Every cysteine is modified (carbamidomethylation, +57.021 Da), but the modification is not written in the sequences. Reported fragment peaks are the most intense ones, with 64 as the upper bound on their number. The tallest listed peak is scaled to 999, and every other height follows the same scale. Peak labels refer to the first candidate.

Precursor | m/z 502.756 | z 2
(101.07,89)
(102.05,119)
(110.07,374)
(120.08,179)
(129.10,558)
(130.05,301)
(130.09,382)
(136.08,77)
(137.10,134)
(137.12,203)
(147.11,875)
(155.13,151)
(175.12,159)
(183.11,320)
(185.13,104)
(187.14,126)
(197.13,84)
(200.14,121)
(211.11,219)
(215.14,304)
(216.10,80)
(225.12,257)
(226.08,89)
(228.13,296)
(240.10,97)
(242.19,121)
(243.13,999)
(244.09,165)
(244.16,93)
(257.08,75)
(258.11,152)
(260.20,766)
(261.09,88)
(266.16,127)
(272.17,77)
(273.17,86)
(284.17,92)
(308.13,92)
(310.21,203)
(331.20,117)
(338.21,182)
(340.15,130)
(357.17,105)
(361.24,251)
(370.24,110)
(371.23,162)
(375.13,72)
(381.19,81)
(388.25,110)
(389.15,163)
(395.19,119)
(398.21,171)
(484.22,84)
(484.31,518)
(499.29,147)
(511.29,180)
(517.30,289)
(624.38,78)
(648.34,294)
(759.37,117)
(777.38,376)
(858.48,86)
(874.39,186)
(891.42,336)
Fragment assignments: 147.11 y1, 260.20 y2, 388.25 y3, 517.30 y4, 648.34 y5, 777.38 y6, 891.42 y7, 228.13 b2, 357.17 b3, 129.10 y1-H2O, 130.09 y1-NH3, 242.19 y2-H2O, 370.24 y3-H2O, 371.23 y3-NH3, 499.29 y4-H2O, 759.37 y6-H2O, 874.39 y7-NH3, 211.11 b2-NH3, 340.15 b3-NH3, 200.14 a2, 375.13 NEM internal, 389.15 MEQ internal, 101.07 Q immonium, 102.05 E immonium
Matches: {"INEMEQLK": 0.50, "LNEMEQLK": 0.50}
These differ only by I and L, which have the same mass.

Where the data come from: Biological source: Homo sapiens. Sample details: strain: HEK293; material: cells; extract: total proteome; method: SILAC labelling; fraction: 10. The enzyme used for digestion was trypsin. The fragments were produced by HCD.